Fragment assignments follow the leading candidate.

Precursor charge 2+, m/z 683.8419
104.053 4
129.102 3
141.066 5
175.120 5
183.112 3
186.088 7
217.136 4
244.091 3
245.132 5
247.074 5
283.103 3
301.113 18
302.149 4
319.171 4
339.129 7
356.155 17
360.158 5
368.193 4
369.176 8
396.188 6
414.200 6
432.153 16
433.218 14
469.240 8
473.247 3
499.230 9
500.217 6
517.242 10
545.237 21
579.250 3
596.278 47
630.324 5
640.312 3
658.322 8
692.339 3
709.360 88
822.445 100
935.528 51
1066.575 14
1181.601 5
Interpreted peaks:
175.120: y1
319.171: y3
433.218: y4
596.278: y5
709.360: y6
822.445: y7
935.528: y8
1066.575: y9
1181.601: y10
186.088: b3
301.113: b4
432.153: b5
545.237: b6
658.322: b7
579.250: y5-NH3
692.339: y6-NH3
283.103: b4-H2O
640.312: b7-H2O
517.242: a6
630.324: a7
217.136: int. ML-CO
244.091: int. GAD
245.132: int. ML
247.074: int. DM
360.158: int. DML
104.053: Imm-M
Hits:
  GGADMLIIYNSGR 99%
Error: -1.3 ppm; Backbone bonds with an ion: 9 of 12; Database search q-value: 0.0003; Protein match: Phosphoenolpyruvate hydrolase family protein (CPZ25_011260, A0A4P9C8R2); Location: 40-52; Protein's organism: Eubacterium maltosivorans; Observed mass: 1365.669 Da

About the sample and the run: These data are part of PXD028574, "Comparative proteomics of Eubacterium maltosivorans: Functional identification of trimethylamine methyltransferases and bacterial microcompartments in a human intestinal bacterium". Sample species: Eubacterium maltosivorans. Sample conditions: material: cells; medium: basal medium with 2.5 g/L peptone and 2.5 g/L yeast extract; treatment: carnitine; dose: 20 mM; time: late exponential phase. The digest was prepared with trypsin. Setup: Orbitrap Exploris 480, HCD.